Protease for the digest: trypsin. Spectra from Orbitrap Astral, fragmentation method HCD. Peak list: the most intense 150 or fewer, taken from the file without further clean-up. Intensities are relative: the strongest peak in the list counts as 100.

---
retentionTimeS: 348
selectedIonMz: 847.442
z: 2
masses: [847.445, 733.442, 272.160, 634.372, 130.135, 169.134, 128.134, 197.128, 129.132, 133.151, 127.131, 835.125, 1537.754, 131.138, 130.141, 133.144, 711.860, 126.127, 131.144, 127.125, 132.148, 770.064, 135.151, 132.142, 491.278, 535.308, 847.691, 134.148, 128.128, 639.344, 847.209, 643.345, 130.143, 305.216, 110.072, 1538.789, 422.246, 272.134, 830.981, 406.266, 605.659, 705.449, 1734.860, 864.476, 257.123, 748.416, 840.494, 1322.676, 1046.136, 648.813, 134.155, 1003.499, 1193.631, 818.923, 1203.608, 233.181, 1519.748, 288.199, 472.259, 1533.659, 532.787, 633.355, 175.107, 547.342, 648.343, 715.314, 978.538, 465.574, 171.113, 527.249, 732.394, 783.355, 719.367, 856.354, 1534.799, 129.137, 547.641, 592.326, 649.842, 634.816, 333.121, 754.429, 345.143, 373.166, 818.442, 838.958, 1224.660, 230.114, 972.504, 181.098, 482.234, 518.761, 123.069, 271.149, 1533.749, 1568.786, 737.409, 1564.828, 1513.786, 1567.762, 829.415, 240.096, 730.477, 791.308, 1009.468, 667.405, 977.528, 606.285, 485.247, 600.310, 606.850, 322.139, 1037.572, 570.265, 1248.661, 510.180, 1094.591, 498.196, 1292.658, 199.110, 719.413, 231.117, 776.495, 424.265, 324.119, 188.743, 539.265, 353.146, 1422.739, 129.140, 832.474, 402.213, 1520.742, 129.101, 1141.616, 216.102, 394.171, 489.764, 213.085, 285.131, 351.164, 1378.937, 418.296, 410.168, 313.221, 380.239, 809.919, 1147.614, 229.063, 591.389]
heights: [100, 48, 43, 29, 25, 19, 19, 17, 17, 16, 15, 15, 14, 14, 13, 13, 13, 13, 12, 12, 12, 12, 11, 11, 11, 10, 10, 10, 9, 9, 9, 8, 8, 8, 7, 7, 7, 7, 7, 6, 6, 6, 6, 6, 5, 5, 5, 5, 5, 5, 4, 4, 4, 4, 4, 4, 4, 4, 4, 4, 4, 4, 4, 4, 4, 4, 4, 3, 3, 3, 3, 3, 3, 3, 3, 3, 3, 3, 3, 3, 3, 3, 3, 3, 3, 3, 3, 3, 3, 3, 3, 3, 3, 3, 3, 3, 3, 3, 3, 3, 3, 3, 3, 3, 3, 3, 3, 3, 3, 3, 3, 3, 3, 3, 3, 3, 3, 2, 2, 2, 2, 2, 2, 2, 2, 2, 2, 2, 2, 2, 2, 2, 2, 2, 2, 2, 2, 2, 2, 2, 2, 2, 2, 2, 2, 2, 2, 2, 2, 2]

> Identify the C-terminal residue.
That is glycine (G).

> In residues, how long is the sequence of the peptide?
Residue count: 13.

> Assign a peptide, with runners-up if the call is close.
[TMTpro]-TEVVMNSQQTPVG [0.99]

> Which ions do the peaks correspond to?
126.127 is reporter ion; 127.125 is reporter ion; 127.131 is reporter ion; 128.128 is reporter ion; 128.134 is reporter ion; 129.132 is reporter ion; 129.137 is reporter ion; 129.140 is reporter ion; 130.135 is reporter ion; 130.141 is reporter ion; 130.143 is reporter ion; 131.138 is reporter ion; 131.144 is reporter ion; 132.142 is reporter ion; 132.148 is reporter ion; 133.144 is reporter ion; 133.151 is reporter ion; 134.148 is reporter ion; 134.155 is reporter ion; 135.151 is reporter ion; 175.107 is y2; 272.160 is y3; 305.216 is cleaved tag; 333.121 is internal MNS; 406.266 is b1; 535.308 is b2; 634.372 is b3; 705.449 is a4; 733.442 is b4; 847.445 is precursor(2+); 864.476 is b5; 978.538 is b6; 1193.631 is b8; 1422.739 is b10; 1519.748 is b11; 1520.742 is b11 M+1

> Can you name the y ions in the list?
y2 and y3.

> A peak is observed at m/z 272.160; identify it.
You are looking at y3 at m/z 272.160, which corresponds to the last 3 residues (PVG), charge 1+.